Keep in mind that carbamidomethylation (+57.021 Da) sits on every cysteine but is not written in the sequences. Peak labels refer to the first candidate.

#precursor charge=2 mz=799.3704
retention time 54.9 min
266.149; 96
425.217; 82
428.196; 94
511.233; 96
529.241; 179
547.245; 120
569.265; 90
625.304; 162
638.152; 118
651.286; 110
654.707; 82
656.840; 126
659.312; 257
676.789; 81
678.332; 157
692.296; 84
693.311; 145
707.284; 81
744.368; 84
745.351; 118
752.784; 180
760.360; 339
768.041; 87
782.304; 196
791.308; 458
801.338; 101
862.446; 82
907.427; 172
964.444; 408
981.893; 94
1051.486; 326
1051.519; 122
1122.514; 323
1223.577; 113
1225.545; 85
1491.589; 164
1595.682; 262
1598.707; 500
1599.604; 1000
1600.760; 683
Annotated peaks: y3 425.217; y5 659.312; y6 760.360; y7 907.427; y8 964.444; y9 1051.486; y10 1122.514; y11 1223.577; y12 2+ 692.296; b5 547.245; b5-H2O 529.241
Candidates:
#1 LTCTASGFTFSSYR (prob. 0.99)
Modified residues: only the fixed ones
Chemical formula: C70H104N18O23S
Intensity explained: 30%
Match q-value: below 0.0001
Observed mass: 1596.726 Da
Order not fixed by the main ion series: L1-T2, F10-S11, S12-R14

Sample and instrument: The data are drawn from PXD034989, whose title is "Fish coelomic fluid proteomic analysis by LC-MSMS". Enzymatic digestion was performed using trypsin. The experiment used timsTOF Pro as its mass spectrometer.